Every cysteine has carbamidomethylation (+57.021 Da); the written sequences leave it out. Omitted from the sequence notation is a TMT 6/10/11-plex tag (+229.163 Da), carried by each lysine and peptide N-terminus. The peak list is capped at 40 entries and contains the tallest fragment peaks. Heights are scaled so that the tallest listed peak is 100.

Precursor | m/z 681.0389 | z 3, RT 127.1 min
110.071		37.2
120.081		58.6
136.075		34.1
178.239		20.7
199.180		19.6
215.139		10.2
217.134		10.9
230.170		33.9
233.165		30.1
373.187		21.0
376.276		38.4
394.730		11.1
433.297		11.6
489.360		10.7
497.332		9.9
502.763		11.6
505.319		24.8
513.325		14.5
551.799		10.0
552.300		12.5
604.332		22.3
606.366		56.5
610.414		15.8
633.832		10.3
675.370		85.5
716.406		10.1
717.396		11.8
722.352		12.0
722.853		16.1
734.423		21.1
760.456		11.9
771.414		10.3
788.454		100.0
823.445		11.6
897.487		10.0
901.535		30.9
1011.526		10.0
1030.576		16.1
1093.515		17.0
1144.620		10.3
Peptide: TICAILENYQTEK (99%)
Mods: only the fixed ones
Molecular formula: C84[13C]8H151N19[15N]2O28S
Theoretical neutral mass: 2040.0967 Da
Precursor error: -0.9 ppm
Bonds covered: 10 of 12
Protein: serine--tRNA ligase (SARS1, A0ABI7ZLF4)
Position in protein: 458-470
Organism: Felis catus
Measured neutral mass: 2040.095 Da
Order taken from the database: T1-C3
Fragment annotation:
* 788.454 = b5
* 675.370 = b4
* 606.366 = y3
* 376.276 = y1
* 136.075 = immonium Y
* 230.170 = tag ion
* 901.535 = b6
* 505.319 = y2
* 604.332 = b3
* 734.423 = y4
* 1030.576 = b7
* 760.456 = a5
* 717.396 = y4-NH3
* 1144.620 = b8
* 716.406 = y4-H2O
* 1011.526 = y6
* 897.487 = y5

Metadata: The specimen is from Felis catus. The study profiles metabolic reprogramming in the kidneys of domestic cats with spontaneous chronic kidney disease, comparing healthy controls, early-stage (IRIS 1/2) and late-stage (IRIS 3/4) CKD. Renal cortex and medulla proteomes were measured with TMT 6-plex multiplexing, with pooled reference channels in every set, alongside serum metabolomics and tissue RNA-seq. Proteolysis was carried out with trypsin. The instrument used was Orbitrap Fusion Lumos.